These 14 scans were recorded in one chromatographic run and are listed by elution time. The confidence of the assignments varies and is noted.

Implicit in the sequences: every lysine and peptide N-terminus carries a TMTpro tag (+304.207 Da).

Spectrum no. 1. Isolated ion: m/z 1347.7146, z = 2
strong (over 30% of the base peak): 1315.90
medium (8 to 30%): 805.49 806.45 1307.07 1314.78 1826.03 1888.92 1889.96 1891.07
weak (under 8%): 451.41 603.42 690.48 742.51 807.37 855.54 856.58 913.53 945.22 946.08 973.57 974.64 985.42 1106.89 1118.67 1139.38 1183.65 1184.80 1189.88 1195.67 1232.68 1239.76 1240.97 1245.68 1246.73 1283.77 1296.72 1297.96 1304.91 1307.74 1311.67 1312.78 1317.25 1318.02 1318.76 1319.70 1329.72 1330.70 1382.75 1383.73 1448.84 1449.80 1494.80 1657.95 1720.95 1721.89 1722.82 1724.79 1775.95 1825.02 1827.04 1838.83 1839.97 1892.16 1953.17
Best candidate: LGQSDPAPLQHQ[+0.9840]M[+15.9949]DIYQK
Confidence: 45%
Close rivals: LGQSDPAPLQ[+0.9840]HQM[+15.9949]DIYQK - 20%; LGQSDPAPLQHQM[+15.9949]DIYQK selected as M+1 - 15%; LGQSDPAPLQHQM[+15.9949]DIYQ[+0.9840]K - 5%
The extra dalton could be deamidation or an isotope peak.
Ion assignments, taking the likeliest candidate:
451.41,y1
742.51,y3
855.54,y4
1246.73,y7
1383.73,y8
1721.89,y11
1889.96,y13
1139.38,y17++
603.42,b3
690.48,b4
805.49,b5
973.57,b7
1183.65,b9
1311.67,b10
1448.84,b11
1839.97,b14
1283.77,a10
806.45,b5 isotope
856.58,y4 isotope
974.64,b7 isotope
1312.78,b10 isotope
1449.80,b11 isotope
1722.82,y11 isotope
1891.07,y13 isotope

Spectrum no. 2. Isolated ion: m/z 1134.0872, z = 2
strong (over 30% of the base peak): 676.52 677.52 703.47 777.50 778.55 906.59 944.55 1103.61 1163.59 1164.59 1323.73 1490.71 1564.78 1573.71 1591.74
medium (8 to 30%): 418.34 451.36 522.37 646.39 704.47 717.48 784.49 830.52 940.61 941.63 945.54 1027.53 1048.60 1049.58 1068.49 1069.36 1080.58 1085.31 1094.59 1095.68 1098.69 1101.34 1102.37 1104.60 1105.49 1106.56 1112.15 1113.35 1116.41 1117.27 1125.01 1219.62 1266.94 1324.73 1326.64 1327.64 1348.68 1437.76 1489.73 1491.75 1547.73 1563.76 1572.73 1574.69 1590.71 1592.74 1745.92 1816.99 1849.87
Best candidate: LGLDSEEDYYTPQ[+0.9840]K
Confidence: 65%
Close rivals: none of these - 35%
Ion assignments:
451.36,y1
1104.60,y6
1219.62,y7
1348.68,y8
1564.78,y10
1849.87,y13
418.34,b1
703.47,b4
1048.60,b7
1163.59,b8
1326.64,b9
1489.73,b10
1590.71,b11
1816.99,b13
1547.73,y10-NH3
1572.73,b11-H2O
1125.01,precursor-H2O++
1049.58,b7 isotope
1105.49,y6 isotope
1164.59,b8 isotope

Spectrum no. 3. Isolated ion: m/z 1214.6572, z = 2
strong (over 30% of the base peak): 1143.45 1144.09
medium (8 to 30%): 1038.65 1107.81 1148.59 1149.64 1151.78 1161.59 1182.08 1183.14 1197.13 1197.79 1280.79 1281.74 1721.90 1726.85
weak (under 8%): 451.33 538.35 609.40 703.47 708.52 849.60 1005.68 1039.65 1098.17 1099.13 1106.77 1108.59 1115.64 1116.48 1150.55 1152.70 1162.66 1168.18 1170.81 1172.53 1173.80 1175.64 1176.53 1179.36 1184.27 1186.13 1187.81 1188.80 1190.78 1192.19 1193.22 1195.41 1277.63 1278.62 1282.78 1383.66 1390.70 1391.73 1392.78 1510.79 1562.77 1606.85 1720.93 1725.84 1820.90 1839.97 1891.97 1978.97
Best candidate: VSVLSENDELSQDVASK
Confidence: 90%
Ion assignments:
451.33,y1
538.35,y2
609.40,y3
708.52,y4
1038.65,y7
1151.78,y8
1280.79,y9
1725.84,y13
703.47,b4
1148.59,b8
1277.63,b9
1390.70,b10
1720.93,b13
1820.90,y14-H2O
1005.68,a7
1039.65,y7 isotope
1152.70,y8 isotope

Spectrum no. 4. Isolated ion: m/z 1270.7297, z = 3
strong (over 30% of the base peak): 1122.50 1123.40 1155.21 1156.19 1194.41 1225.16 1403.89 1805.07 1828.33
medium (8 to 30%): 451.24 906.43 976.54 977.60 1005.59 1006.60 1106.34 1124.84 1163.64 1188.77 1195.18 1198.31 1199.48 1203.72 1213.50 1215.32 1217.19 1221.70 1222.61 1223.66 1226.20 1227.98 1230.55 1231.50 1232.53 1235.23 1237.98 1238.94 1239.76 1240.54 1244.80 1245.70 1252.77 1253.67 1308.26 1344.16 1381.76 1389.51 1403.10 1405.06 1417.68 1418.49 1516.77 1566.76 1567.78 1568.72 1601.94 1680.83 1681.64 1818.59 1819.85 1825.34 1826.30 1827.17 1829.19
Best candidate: NEESLVFVQTDKPIYKPEQ[+0.9840]TVK
Confidence: 70%
Close rivals: none of these - 30%
Ion assignments:
451.24,y1
1601.94,y8
1122.50,y11++
1230.55,y13++
1344.16,y15++
1417.68,y16++
976.54,b6
1222.61,b8
1566.76,b11
1403.10,b16++
1680.83,b21++
977.60,b6 isotope
1567.78,b11 isotope

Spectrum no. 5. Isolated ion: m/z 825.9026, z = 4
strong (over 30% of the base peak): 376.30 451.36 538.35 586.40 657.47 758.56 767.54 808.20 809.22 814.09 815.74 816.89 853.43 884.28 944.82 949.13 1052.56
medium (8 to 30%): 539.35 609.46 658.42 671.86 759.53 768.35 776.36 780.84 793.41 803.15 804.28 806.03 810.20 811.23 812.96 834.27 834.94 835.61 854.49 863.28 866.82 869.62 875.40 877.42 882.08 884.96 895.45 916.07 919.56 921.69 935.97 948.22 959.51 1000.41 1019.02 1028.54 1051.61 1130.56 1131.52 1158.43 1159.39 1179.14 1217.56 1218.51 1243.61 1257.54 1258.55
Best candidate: APLATGEDDDDEVPDLVENFDEASK selected as M+1
Confidence: 85%
Close rivals: none of these - 15%
Ion assignments:
451.36,y1
538.35,y2
609.46,y3
853.43,y5
1243.61,y8
671.86,y9++
884.28,y13++
376.30,b1
586.40,b3
657.47,b4
758.56,b5
767.54,b12++
816.89,b13++
808.20,b13-H2O++
539.35,y2 isotope
658.42,b4 isotope
759.53,b5 isotope
854.49,y5 isotope

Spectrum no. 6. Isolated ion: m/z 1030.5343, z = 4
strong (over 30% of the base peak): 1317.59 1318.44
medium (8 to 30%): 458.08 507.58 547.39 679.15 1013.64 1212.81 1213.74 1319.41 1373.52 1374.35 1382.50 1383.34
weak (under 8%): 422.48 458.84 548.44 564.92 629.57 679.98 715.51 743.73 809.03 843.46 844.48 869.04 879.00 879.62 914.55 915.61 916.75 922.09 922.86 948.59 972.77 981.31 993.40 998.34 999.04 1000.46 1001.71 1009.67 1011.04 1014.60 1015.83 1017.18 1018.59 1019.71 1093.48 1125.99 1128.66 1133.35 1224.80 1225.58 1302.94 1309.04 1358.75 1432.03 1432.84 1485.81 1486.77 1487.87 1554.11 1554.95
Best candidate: IEPAQAVDEVEPLPEDYYTRPVNLTEVTTLQ[+0.9840]QR
Confidence: 25%
Close rivals: IEPAQAVDEVEPLPEDYYTRPVN[+0.9840]LTEVTTLQQR - 25%; IEPAQAVDEVEPLPEDYYTRPVNLTEVTTLQQ[+0.9840]R - 25%; IEPAQAVDEVEPLPEDYYTR[+0.9840]PVNLTEVTTLQQR - 5%; none of these - 20%
Too few site-determining ions to place the modification firmly.
Ion assignments, taking the likeliest candidate:
1212.81,y20++
1317.59,y22++
1382.50,y23++
1432.03,y24++
547.39,b2
715.51,b4
843.46,b5
914.55,b6
458.08,b6++
1013.64,b7
507.58,b7++
1128.66,b8
679.15,b10++
1485.81,b11
1373.52,y23-H2O++ or y23-NH3++
548.44,b2 isotope
1014.60,b7 isotope

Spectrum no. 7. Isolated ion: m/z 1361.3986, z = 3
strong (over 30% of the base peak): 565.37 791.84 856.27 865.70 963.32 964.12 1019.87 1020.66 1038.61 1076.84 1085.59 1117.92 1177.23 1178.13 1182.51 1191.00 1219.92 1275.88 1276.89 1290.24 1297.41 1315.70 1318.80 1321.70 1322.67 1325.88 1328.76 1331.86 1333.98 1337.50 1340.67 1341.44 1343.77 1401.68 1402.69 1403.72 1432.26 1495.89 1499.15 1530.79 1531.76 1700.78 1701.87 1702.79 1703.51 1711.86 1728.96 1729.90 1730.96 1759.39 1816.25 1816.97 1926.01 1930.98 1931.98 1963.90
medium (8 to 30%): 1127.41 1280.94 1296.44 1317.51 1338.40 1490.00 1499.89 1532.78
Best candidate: GKEDLQTN[+0.9840]SFPVLLTQGLESNDFEMLNK selected as M+1
Confidence: 55%
Close rivals: GKEDLQ[+0.9840]TNSFPVLLTQGLESNDFEMLNK selected as M+1 - 20%; GKEDLQTNSFPVLLTQGLESN[+0.9840]DFEMLNK selected as M+1 - 5%; none of these - 20%
Ion assignments, taking the likeliest candidate:
565.37,y2
1085.59,y6
1401.68,y9
1530.79,y10
1700.78,y12
1038.61,b4
1495.89,b8
1729.90,b10
865.70,b10++
1926.01,b12
1076.84,b14++
1127.41,b15++
1191.00,b16++
1219.92,b17++
1340.67,b19++
1499.15,b22++
1759.39,b26++
1816.25,b27++
1296.44,y8-H2O
1490.00,b22-H2O++
1402.69,y9 isotope
1531.76,y10 isotope
1730.96,b10 isotope

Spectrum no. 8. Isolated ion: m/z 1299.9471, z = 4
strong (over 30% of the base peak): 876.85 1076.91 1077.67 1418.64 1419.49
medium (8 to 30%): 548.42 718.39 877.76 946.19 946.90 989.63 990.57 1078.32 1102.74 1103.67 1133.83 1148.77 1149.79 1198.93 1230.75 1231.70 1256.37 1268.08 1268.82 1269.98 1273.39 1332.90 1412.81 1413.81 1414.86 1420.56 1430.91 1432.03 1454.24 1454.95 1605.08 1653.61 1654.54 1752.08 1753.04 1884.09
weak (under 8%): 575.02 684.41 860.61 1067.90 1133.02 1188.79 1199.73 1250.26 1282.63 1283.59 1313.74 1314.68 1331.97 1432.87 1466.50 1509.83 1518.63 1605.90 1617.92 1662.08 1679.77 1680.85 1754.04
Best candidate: LDLTLEIQTVGEQENGDEAPGVWMIPTSDPAAN[+0.9840]LHPAKPK selected as M+1
Confidence: 45%
Close rivals: LDLTLEIQTVGEQENGDEAPGVWMIPTSDPAANLHPAKPK selected as M+2 - 20%; LDLTLEIQTVGEQEN[+0.9840]GDEAPGVWMIPTSDPAANLHPAKPK selected as M+1 - 20%
The extra dalton could be deamidation or an isotope peak.
Ion assignments, taking the likeliest candidate:
548.42,y2
1148.77,y5
575.02,y5++
876.85,y11++
1076.91,y15++
1133.83,y16++
1418.64,y21++
1454.24,y22++
1605.08,y25++
1662.08,y26++
1256.37,y30+++
860.61,b5
989.63,b6
1102.74,b7
1230.75,b8
1331.97,b9
1430.91,b10
1268.82,y6-NH3
1509.83,y23-H2O++
1313.74,b9-H2O
1314.68,b9-NH3
1412.81,b10-H2O
990.57,b6 isotope
1149.79,y5 isotope
1231.70,b8 isotope
1269.98,y6-NH3 isotope
1413.81,b10-H2O isotope
1432.03,b10 isotope

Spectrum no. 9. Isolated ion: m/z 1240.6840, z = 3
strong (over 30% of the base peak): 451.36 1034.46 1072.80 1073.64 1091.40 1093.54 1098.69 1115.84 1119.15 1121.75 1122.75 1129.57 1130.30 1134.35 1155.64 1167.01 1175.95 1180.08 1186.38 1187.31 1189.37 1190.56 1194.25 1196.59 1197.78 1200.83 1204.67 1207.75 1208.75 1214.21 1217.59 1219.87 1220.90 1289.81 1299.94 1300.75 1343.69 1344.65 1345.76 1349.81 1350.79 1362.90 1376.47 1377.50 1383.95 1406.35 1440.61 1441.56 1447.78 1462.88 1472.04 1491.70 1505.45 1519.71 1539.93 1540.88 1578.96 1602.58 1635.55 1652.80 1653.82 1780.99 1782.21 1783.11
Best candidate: none found

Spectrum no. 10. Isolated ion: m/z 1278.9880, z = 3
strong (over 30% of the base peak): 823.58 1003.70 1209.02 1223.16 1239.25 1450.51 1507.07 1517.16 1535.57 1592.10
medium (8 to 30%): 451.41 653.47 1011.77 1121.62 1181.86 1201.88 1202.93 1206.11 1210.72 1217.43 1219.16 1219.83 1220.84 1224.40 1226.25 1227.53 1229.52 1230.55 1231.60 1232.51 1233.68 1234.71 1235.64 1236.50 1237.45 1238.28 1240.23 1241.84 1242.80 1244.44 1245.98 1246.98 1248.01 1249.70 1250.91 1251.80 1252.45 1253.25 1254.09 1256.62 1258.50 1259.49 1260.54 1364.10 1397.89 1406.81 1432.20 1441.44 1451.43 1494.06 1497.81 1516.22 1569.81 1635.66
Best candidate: LAESTEDQNNETQQLLFTAFENALGLSDK
Confidence: 90%
Ion assignments:
451.41,y1
653.47,y3
823.58,y5
1121.62,y8
1250.91,y9
1397.89,y10
1569.81,y12
1406.81,b10
1003.70,b15++
1219.83,b19++
1450.51,b23++
1507.07,b24++
1535.57,b25++
1592.10,b26++
1635.66,b27++
1210.72,b19-H2O++
1441.44,b23-H2O++
1497.81,b24-H2O++
1251.80,y9 isotope

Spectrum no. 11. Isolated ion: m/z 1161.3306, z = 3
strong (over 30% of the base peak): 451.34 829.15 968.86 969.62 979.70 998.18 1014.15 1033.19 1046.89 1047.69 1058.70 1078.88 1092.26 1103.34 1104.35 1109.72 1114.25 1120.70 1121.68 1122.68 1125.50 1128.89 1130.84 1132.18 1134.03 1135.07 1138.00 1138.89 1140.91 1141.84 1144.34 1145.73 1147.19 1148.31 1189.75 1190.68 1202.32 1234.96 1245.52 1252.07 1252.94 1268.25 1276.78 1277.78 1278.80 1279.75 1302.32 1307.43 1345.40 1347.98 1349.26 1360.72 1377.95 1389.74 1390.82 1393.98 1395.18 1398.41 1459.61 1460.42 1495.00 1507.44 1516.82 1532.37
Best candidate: DLGPVISTGLLHLAEDGVLSPLALTEGGK selected as M+1
Confidence: 60%
Close rivals: none of these - 40%
Ion assignments:
451.34,y1
979.70,y7
1189.75,y9
1276.78,y10
1389.74,y11
968.86,b16++
1046.89,b18++
1103.34,b19++
1252.07,b22++
1190.68,y9 isotope
1277.78,y10 isotope

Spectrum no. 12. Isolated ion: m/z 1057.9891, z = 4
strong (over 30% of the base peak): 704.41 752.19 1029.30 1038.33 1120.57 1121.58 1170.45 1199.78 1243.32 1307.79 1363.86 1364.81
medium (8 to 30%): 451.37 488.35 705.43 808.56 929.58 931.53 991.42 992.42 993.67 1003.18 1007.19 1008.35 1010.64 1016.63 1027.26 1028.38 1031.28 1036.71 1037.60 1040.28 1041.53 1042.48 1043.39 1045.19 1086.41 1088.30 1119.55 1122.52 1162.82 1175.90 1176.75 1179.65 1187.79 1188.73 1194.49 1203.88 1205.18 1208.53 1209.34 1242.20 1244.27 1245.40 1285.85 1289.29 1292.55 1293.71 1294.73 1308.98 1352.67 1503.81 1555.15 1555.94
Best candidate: DNGPDGMEPEGVIESNWNEIVDSFDDMNLSESLLR selected as M+1
Confidence: 35%
Close rivals: DN[+0.9840]GPDGMEPEGVIESNWNEIVDSFDDMNLSESLLR - 35%; DNGPDGMEPEGVIESN[+0.9840]WNEIVDSFDDMNLSESLLR - 5%; DNGPDGMEPEGVIESNWN[+0.9840]EIVDSFDDMNLSESLLR - 5%; none of these - 20%
Ion assignments, taking the likeliest candidate:
488.35,y4
704.41,y6
931.53,y8
1292.55,y11
992.42,y17++
1363.86,y23++
1555.15,y27++
991.42,b7
1120.57,b8
705.43,y6 isotope
1121.58,b8 isotope

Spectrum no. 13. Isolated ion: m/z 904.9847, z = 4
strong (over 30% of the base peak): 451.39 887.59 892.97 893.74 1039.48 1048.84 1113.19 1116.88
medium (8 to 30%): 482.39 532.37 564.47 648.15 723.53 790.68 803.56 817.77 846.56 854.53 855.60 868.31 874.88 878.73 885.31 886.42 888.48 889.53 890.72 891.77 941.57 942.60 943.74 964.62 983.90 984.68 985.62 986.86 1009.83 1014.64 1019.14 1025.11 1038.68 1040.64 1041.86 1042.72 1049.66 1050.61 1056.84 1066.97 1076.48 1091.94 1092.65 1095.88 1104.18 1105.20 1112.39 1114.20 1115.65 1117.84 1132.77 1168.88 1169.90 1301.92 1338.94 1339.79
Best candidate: unknown

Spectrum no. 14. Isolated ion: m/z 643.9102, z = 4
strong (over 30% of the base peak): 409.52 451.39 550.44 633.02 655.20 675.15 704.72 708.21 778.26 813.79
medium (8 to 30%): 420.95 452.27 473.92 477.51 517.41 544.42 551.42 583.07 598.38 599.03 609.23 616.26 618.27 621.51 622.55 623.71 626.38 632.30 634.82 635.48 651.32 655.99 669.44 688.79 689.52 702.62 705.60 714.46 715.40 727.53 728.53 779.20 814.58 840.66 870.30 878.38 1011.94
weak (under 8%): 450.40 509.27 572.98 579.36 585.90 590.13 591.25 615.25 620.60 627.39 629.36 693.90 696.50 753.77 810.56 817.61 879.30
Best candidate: LVPLLLNQLVFAEPVAVK selected as M+1
Confidence: 90%
Close rivals: LVPLLLN[+0.9840]QLVFAEPVAVK - 5%
The extra dalton could be deamidation or an isotope peak.
Ion assignments, taking the likeliest candidate:
451.39,y1
550.44,y2
621.51,y3
817.61,y5
409.52,y5++
473.92,y6++
583.07,y8++
632.30,y9++
517.41,b2
727.53,b4
840.66,b5
655.20,b9++
704.72,b10++
778.26,b11++
813.79,b12++
878.38,b13++
1011.94,b16++
702.62,y4-H2O
452.27,y1 isotope
551.42,y2 isotope

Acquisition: Organism of origin: Homo sapiens. Recorded for this sample: strain: HEK293T; material: cultured cells; extract: AHA-labelled newly synthesized proteins, streptavidin enrichment. The digest was prepared with trypsin. Peptides were fragmented with CID and the spectra were recorded on Orbitrap Fusion Lumos. Expect fragment mass errors of up to 0.5 m/z.